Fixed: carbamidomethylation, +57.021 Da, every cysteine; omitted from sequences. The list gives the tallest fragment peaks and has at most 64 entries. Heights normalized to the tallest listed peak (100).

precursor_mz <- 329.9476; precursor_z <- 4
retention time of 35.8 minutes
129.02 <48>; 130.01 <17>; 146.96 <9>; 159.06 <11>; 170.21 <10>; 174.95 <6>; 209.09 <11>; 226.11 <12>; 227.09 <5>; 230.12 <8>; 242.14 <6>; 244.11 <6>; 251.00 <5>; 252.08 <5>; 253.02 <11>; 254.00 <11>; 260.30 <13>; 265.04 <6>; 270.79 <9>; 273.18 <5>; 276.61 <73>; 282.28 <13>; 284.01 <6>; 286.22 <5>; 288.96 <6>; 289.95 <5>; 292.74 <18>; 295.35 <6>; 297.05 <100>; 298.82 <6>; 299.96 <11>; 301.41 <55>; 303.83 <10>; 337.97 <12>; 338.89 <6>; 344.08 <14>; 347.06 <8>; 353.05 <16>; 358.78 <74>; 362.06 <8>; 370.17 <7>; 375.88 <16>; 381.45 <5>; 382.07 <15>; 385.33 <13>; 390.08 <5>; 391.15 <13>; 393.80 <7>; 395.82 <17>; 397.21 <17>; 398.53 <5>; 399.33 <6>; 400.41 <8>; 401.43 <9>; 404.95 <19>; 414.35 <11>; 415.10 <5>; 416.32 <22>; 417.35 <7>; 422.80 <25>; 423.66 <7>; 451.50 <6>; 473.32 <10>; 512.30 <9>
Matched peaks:
m/z 146.96: y1 +K
m/z 260.30: y2 +L
m/z 416.32: y4 +GV
m/z 301.41: y6++ +GK
m/z 422.80: y8++ +WG
m/z 244.11: b2 +DK
m/z 473.32: b4 +TK
m/z 129.02: y1-H2O
m/z 226.11: b2-H2O
m/z 358.78: b6++ or y10+++
m/z 159.06: Imm-W
m/z 417.35: y4 M+1
Sequence: DKTKWGGKGVLK (prob. 0.99)
Modifications: none
Elemental formula: C60H101N17O16
Calculated mass: 1315.7612 Da
Precursor mass error: +0.1 ppm
Explained intensity: 32%
From protein: Enolase 1-1 (eno101, P40370)
Neutral mass: 1315.761 Da

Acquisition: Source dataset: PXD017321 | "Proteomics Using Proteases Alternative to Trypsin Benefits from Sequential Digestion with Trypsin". The sample is from Schizosaccharomyces pombe OY26. Conditions of this sample: strain: oy26; material: whole cell lysate; extract: in-gel digest with AspN. Digestion of the proteins employed Asp-N. How were the spectra acquired? On LTQ Orbitrap Elite, using CID. Fragment tolerance: 0.5 m/z.